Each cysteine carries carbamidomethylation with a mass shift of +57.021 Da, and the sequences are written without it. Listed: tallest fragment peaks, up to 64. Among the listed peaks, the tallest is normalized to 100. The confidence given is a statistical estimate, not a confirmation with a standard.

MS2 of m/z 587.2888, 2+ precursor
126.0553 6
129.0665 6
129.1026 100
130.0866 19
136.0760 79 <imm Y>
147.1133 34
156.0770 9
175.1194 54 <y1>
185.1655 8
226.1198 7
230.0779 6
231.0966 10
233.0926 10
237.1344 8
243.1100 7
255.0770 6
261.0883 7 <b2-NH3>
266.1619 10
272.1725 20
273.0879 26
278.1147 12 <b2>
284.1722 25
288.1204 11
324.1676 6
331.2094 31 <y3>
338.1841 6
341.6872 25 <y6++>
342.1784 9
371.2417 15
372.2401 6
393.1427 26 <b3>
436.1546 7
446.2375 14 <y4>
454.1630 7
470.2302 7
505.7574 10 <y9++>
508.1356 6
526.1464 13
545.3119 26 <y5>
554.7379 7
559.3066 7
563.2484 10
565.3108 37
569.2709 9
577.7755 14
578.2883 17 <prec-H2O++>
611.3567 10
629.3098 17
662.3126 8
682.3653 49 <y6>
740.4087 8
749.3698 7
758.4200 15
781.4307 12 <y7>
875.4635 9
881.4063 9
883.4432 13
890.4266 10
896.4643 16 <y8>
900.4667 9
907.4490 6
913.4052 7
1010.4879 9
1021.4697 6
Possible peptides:
* YNDVHVDGVR 99%
Formula: C50H76N16O17
Mass error: +4.8 ppm
Explained intensity: 37%
Bond coverage: 8 of 9
Source protein: NADH dehydrogenase [ubiquinone] 1 alpha subcomplex subunit 9, mitochondrial (101738045, A0A8R2AJB3)
Species: Bombyx mori
Order not fixed by the main ion series: G8-V9

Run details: The specimen is from Bombyx mori. The sample: material: whole animal; time: pupa, day 3 post-pupation; stage: pupa. Enzyme: trypsin. Fragment spectra were generated by HCD and measured on Orbitrap Exploris 480.